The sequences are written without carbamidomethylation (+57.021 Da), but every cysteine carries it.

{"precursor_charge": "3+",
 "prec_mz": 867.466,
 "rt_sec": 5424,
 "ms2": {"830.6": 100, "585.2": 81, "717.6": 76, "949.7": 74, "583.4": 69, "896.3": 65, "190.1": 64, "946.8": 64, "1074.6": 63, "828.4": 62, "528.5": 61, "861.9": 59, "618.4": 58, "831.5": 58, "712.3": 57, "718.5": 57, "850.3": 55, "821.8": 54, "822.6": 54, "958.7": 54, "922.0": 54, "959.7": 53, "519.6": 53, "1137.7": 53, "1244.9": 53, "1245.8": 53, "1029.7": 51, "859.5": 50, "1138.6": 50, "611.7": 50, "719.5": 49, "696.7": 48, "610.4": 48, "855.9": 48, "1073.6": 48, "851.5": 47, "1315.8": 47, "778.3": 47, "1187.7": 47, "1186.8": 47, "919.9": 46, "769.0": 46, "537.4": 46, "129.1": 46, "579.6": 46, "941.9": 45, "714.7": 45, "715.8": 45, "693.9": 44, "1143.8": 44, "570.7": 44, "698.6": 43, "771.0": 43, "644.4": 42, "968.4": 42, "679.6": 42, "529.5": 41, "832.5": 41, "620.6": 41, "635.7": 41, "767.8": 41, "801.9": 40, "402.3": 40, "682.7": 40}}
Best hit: SEQEEKLQTLVATNAQLVSELAAK, high, 90%
Modified residues: none | Chemical formula: C111H190N30O41 | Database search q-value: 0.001 | Protein match: Trichohyalin, putative (TGME49_242790, S8GPD1) | Residues the ladder does not order: S1-T9, S19-E20, L21-K24
What each peak is: 402.3 y4; 537.4 b9²⁺; 618.4 y6; 717.6 y7; 830.6 y8; 831.5 y8 M+1; 861.9 p-H2O³⁺; 958.7 y9; 1029.7 y10; 1073.6 b9; 1143.8 y11; 1186.8 b10; 1244.9 y12; 1315.8 y13

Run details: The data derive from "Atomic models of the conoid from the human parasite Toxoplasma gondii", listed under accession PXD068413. The specimen is from Toxoplasma gondii. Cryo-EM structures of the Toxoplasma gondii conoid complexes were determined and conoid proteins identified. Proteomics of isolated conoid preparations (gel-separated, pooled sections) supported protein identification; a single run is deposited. The digestion used trypsin. The instrument was Orbitrap Eclipse. Fragments were measured at unit resolution, so match them within 0.5 m/z.